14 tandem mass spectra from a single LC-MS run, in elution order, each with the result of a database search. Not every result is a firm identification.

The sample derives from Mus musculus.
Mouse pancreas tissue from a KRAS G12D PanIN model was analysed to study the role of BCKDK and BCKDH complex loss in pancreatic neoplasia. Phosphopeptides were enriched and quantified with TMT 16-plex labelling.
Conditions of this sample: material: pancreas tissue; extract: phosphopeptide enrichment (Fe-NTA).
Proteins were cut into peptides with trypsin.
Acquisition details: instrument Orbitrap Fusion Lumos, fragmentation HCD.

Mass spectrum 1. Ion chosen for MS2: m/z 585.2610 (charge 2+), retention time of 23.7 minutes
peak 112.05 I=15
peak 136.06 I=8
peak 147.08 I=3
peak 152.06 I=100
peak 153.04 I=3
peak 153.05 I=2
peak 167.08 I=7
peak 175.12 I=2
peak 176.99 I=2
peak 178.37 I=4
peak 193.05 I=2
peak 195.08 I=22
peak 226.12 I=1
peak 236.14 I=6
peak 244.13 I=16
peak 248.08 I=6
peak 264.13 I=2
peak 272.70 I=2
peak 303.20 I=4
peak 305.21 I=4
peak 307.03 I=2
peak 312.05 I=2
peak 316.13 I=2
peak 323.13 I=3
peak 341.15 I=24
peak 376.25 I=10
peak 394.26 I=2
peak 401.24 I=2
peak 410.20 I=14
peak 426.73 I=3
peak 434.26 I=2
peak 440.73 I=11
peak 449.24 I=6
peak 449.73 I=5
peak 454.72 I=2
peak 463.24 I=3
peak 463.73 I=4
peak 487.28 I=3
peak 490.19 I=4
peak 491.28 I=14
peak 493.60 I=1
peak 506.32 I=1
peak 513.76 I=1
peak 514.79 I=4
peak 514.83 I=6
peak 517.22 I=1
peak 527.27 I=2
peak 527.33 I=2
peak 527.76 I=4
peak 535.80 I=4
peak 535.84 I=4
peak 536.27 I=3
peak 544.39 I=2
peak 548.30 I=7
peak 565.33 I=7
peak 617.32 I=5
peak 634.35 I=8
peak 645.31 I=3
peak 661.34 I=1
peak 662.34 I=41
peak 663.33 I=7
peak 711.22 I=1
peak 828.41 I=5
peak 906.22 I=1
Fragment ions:
147.08	y1
244.13	y2
434.26	b1
491.28	b2
226.12	y2-H2O
828.41	b6-H3PO4
536.27	p-H3PO4^2
305.21	intact tag
Rank 1: [TMTpro]-EGNS[Phospho]PGPQ
Estimated confidence: 30%
Observed mass: 1168.507 Da

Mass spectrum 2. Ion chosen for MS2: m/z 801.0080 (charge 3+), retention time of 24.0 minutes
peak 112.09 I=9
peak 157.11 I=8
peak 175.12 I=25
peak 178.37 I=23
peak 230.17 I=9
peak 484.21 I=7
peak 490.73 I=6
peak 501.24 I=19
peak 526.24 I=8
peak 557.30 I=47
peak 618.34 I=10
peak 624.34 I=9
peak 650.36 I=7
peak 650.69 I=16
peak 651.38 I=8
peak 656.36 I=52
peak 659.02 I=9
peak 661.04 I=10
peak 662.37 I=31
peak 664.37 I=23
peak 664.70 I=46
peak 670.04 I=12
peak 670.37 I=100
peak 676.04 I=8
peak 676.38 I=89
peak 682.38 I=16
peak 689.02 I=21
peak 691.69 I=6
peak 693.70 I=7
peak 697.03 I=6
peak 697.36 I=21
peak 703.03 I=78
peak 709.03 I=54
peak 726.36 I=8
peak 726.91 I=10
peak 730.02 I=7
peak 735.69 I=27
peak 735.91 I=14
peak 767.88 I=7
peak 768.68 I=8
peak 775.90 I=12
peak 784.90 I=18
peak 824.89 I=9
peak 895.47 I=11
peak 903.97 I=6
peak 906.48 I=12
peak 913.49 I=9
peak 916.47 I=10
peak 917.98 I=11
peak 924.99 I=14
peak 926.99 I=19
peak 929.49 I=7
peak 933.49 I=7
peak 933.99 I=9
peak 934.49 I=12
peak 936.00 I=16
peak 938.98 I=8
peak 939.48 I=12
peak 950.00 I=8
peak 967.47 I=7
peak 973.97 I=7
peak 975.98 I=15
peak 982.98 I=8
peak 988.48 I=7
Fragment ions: no ion series assigned
Rank 1: unidentified
Observed mass: 2400.002 Da

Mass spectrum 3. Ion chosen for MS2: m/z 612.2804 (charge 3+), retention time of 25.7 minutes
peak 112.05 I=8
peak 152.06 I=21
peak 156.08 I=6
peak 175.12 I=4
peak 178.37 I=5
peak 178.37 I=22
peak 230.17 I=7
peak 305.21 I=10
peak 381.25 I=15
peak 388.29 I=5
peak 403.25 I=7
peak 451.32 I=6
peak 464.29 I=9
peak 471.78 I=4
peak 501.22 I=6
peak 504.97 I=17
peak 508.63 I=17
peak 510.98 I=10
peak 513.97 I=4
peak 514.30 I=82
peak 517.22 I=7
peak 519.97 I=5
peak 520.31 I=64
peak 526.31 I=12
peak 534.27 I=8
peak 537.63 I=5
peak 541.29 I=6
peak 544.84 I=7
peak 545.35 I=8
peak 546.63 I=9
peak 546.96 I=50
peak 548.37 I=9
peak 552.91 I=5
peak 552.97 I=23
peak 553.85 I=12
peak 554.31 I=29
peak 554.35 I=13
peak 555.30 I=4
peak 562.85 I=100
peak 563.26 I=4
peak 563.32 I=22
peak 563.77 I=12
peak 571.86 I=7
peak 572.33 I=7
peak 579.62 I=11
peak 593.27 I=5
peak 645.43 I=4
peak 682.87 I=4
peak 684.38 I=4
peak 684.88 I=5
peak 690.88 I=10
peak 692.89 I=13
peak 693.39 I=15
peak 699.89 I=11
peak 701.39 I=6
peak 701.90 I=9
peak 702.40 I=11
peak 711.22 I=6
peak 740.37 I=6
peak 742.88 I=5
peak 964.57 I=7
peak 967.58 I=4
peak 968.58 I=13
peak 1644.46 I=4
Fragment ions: no ion series assigned
Rank 1: unknown
Observed mass: 1833.819 Da

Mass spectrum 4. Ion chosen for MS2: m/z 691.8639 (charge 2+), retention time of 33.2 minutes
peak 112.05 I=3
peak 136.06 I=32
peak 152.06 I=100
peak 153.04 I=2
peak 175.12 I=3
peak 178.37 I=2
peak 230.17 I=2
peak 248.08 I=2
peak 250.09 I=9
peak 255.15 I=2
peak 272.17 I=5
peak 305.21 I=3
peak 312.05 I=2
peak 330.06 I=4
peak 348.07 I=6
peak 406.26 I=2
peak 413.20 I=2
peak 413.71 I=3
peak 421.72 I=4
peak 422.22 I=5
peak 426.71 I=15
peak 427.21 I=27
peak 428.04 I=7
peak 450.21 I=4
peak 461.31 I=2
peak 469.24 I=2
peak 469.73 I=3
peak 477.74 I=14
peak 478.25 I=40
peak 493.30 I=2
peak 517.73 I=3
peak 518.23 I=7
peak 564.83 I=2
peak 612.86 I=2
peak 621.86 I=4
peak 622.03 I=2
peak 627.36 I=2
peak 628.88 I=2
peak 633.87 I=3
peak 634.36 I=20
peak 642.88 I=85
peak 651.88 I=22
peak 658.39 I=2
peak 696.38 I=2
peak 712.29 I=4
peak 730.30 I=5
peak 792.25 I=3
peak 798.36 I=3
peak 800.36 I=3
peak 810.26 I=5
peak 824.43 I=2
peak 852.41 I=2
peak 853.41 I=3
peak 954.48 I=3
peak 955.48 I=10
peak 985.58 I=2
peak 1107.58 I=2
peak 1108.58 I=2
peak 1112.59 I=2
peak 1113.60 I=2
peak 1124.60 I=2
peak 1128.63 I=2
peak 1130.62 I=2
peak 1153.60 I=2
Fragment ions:
175.12	y1
272.17	y2
627.36	y5
461.31	b1
255.15	y2-NH3
696.38	y6-H3PO4
824.43	y7-H3PO4
658.39	b3-H3PO4
642.88	p-H3PO4^2
305.21	intact tag
Rank 1: [TMTpro]-RQS[Phospho]QNLPR
Estimated confidence: 80%
Observed mass: 1381.713 Da

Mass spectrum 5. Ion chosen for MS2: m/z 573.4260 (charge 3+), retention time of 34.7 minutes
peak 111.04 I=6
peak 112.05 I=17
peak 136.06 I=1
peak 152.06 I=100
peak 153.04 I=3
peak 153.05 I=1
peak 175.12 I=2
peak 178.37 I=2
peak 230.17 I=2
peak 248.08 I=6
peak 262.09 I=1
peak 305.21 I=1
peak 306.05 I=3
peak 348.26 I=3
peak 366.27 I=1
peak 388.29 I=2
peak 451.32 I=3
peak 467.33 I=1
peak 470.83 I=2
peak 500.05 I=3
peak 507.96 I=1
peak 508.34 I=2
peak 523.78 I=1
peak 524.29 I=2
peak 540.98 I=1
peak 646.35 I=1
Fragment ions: no ion series assigned
Rank 1: no reliable match
Observed mass: 1717.256 Da

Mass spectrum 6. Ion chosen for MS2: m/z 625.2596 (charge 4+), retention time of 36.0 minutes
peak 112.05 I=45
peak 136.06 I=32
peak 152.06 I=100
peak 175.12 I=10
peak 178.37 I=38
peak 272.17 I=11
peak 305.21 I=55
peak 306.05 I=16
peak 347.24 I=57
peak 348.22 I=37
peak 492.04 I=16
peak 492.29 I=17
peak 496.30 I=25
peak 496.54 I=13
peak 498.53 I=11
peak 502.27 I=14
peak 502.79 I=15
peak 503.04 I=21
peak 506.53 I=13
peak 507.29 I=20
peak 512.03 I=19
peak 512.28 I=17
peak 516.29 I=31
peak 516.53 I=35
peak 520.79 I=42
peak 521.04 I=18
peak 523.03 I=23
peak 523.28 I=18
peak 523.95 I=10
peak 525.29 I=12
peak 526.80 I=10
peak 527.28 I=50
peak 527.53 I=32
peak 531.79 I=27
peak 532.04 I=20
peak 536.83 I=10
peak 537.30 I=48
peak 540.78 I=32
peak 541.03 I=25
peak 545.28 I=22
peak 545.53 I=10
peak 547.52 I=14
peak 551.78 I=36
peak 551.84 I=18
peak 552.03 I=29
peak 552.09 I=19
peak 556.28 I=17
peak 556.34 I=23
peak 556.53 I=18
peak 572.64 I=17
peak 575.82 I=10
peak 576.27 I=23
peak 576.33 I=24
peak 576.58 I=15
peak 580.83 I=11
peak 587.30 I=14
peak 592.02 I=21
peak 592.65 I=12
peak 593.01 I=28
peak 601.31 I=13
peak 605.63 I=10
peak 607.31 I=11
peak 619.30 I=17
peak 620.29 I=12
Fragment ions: no ion series assigned
Rank 1: not identified
Observed mass: 2497.009 Da

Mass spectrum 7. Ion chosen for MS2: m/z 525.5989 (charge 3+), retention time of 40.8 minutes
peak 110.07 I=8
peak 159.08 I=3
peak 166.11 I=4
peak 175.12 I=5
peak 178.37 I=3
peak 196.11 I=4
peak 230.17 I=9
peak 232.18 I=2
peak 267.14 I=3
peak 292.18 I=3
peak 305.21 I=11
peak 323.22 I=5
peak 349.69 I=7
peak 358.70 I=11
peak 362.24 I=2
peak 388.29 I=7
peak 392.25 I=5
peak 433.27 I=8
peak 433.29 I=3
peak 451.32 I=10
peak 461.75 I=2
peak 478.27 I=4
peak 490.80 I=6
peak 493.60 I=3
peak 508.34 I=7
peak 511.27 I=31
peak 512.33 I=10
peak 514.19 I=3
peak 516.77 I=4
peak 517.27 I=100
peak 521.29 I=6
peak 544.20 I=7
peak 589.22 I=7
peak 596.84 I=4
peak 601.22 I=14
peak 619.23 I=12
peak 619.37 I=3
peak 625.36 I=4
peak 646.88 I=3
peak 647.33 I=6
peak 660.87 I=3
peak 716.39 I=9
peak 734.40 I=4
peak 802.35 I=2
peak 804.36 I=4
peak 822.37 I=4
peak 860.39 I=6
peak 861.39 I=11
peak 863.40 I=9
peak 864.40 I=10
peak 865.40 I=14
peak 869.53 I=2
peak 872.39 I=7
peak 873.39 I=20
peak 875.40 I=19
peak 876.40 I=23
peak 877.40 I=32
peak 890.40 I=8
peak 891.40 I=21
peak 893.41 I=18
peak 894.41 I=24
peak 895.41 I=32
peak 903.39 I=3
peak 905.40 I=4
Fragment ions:
451.32	y1
508.34	y2
392.25	b1
305.21	intact tag
Rank 1: [TMTpro]-SM[Oxidation]SLT[Phospho]M[Oxidation]GK[TMTpro]
Estimated confidence: 15%
Other candidates: [TMTpro]-SM[Oxidation]S[Phospho]LTM[Oxidation]GK[TMTpro], probability 15%
Observed mass: 1573.775 Da

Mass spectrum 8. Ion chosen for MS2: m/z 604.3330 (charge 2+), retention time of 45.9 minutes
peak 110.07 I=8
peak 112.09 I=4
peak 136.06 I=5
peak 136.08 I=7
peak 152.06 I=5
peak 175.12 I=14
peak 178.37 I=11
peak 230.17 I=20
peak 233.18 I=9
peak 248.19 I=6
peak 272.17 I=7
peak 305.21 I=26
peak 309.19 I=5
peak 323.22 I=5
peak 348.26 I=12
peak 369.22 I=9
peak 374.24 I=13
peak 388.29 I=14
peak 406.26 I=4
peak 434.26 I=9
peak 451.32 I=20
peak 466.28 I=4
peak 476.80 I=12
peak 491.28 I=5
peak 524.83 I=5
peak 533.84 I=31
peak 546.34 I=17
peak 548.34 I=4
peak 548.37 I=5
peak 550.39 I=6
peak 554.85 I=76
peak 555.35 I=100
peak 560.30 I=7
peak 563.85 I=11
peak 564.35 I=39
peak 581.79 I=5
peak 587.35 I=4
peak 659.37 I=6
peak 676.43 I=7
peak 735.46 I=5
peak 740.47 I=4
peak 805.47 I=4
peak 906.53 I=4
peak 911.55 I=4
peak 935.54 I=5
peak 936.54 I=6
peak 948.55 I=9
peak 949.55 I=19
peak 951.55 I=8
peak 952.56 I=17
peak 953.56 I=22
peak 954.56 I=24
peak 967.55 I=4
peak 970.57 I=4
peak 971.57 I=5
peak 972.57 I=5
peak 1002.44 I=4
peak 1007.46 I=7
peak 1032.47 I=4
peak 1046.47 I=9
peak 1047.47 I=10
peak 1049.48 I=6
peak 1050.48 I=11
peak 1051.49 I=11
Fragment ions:
175.12	y1
272.17	y2
406.26	b1
548.34	b3
112.09	imm R-NH3
305.21	intact tag
Rank 1: [TMTpro]-TAATGTEPR
Estimated confidence: 35%
Observed mass: 1206.651 Da

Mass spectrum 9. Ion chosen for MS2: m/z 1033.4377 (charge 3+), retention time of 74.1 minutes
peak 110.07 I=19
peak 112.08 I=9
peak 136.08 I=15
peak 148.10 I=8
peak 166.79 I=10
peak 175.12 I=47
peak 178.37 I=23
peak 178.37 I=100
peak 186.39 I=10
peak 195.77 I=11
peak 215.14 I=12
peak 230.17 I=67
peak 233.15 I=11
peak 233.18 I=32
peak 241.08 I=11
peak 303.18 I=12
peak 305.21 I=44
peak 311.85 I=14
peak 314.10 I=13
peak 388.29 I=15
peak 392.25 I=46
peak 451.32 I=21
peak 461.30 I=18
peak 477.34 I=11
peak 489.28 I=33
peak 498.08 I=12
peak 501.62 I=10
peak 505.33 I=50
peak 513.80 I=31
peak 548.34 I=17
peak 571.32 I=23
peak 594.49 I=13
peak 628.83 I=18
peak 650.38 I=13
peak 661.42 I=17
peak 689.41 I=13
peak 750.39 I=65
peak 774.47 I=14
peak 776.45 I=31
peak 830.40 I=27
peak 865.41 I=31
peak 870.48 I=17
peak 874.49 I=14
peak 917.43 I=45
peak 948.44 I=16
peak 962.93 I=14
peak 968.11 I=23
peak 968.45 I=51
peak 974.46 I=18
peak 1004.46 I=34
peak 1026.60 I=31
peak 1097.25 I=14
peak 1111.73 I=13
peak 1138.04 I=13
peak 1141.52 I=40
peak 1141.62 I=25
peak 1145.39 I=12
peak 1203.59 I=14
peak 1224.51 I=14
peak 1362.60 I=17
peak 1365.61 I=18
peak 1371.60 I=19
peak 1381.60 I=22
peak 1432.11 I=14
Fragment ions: no ion series assigned
Rank 1: none found
Observed mass: 3097.291 Da

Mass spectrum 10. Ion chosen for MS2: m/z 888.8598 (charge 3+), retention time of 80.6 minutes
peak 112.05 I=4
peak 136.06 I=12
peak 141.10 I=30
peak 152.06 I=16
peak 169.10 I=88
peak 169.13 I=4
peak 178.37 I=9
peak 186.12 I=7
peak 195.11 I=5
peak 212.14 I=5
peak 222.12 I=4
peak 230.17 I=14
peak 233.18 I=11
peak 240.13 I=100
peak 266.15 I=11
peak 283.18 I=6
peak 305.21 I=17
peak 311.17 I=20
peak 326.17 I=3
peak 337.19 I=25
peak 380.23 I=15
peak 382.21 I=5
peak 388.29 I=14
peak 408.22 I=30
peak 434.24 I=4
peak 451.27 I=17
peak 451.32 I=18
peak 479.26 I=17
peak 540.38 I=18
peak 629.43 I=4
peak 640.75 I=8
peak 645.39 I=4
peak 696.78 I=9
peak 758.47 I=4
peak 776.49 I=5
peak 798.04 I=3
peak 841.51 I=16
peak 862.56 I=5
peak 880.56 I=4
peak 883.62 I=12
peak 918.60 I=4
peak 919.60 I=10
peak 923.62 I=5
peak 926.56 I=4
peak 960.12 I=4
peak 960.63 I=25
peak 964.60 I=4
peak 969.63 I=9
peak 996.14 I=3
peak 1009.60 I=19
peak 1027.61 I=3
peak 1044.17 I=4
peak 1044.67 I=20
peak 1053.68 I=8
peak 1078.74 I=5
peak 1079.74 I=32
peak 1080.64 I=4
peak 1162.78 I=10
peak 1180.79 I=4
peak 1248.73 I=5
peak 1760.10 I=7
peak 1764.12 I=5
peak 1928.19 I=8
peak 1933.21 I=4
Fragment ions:
451.32	y1
883.62	y2
1079.74	y4
540.38	y4^2
305.21	intact tag
Rank 1: [TMTpro]-LSYLVATEIC[Carbamidomethyl]MPVK[TMTpro]K[TMTpro]
Estimated confidence: 80%
Observed mass: 2663.558 Da

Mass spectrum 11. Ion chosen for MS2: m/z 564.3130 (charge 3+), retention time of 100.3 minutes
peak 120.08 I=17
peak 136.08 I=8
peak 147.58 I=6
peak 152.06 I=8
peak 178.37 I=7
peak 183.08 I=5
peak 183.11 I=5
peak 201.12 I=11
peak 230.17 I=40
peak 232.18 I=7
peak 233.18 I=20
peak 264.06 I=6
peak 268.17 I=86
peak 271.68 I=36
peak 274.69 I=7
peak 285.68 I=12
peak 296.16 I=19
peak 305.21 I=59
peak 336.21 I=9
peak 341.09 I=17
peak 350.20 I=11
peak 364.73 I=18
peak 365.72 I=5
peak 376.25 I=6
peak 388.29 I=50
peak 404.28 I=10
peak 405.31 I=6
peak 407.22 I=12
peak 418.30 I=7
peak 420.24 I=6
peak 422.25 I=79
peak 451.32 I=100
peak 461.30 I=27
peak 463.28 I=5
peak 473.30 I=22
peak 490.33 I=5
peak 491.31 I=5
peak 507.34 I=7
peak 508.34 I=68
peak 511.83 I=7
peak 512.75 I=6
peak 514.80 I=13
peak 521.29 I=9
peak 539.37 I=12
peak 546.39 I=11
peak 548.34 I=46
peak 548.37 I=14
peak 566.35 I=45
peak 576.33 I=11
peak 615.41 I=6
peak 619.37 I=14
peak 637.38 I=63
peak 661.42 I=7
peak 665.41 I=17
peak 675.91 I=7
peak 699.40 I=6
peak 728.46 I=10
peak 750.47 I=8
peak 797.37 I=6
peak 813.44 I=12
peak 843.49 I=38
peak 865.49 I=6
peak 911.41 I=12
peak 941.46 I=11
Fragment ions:
451.32	y1
508.34	y2
637.38	y3
750.47	y4
865.49	y5
941.46	b5
490.33	y2-H2O
491.31	y2-NH3
619.37	y3-H2O
183.08	b2-H3PO4
296.16	b3-H3PO4
728.46	b4-H3PO4
364.73	b4-H3PO4^2
843.49	b5-H3PO4
422.25	b5-H3PO4^2
661.42	internal LK[TMTpro]D
305.21	intact tag
Rank 1: [Acetyl]-AS[Phospho]LK[TMTpro]DLEGK[TMTpro]
Estimated confidence: 99%
Modifications: acetylation on the N-terminus, phosphorylation on S2, a TMTpro tag on K4 and a TMTpro tag on K9
Precursor mass error: -1.6 ppm
Observed mass: 1689.917 Da
Order not shown by the fragments: A1-K4

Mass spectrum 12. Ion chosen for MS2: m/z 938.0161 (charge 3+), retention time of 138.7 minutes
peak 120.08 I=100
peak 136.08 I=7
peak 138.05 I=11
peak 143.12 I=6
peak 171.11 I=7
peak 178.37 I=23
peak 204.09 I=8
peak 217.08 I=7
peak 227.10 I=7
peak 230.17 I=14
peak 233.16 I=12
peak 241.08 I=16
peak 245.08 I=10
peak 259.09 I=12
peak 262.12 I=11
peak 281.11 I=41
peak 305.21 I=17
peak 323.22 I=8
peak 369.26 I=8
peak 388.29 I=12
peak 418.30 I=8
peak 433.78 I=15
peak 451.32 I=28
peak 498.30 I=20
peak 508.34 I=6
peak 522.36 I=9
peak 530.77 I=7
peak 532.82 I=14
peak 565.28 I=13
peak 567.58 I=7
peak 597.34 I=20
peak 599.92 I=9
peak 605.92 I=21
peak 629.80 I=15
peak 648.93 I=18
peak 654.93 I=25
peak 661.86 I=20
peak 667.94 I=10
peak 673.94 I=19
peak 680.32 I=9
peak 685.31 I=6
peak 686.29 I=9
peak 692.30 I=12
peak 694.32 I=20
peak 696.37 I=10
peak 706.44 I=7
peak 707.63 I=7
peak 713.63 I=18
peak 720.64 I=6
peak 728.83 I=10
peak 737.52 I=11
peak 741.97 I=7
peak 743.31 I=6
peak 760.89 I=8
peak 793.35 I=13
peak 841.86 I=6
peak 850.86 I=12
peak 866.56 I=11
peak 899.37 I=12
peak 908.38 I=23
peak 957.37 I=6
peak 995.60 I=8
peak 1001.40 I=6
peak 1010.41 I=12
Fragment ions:
841.86	y16^2
305.21	intact tag
Rank 1: [TMTpro]-EC[Carbamidomethyl]S[Phospho]DS[Phospho]SDSEDGSEDTASDLSVR
Estimated confidence: 10%
Other candidates: [TMTpro]-EC[Carbamidomethyl]S[Phospho]DSS[Phospho]DSEDGSEDTASDLSVR, probability 10%; [TMTpro]-EC[Carbamidomethyl]S[Phospho]DSSDS[Phospho]EDGSEDTASDLSVR, probability 5%
Observed mass: 2811.026 Da

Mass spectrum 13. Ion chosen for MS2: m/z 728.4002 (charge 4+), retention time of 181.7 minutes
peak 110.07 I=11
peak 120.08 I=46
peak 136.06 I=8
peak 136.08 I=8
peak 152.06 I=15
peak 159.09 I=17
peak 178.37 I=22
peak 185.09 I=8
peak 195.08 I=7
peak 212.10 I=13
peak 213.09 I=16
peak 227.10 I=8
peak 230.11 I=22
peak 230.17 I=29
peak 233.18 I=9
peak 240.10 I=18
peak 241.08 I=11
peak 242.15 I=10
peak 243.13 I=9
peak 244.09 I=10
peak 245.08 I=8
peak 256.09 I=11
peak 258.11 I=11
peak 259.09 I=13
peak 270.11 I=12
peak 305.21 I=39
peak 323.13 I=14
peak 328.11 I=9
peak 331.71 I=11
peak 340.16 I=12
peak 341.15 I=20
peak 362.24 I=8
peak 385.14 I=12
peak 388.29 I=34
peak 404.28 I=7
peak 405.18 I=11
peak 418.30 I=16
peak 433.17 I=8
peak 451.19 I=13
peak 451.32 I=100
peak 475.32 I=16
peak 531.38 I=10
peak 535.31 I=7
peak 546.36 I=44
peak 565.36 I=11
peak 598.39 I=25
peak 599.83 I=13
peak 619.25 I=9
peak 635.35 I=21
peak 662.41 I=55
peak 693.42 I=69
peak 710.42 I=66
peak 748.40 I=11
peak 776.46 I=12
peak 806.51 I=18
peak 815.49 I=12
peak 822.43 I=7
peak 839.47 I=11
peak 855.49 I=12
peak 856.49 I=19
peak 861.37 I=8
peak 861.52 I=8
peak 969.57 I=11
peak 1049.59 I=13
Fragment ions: no ion series assigned
Rank 1: not identified
Observed mass: 2909.572 Da

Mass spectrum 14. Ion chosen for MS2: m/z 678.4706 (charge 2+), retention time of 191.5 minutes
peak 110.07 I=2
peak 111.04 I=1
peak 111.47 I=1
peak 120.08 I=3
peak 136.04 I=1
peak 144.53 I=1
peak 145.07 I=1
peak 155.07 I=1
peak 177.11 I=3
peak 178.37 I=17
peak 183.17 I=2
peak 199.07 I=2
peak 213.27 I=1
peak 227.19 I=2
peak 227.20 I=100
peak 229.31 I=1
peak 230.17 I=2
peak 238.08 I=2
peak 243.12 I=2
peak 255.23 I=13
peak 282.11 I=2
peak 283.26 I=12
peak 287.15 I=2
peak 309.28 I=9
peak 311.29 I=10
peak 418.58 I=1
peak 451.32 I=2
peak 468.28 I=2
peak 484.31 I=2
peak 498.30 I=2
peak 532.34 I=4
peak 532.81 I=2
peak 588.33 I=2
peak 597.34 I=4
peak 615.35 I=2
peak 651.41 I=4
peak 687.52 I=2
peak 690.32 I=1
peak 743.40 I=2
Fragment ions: no ion series assigned
Rank 1: not identified
Observed mass: 1354.927 Da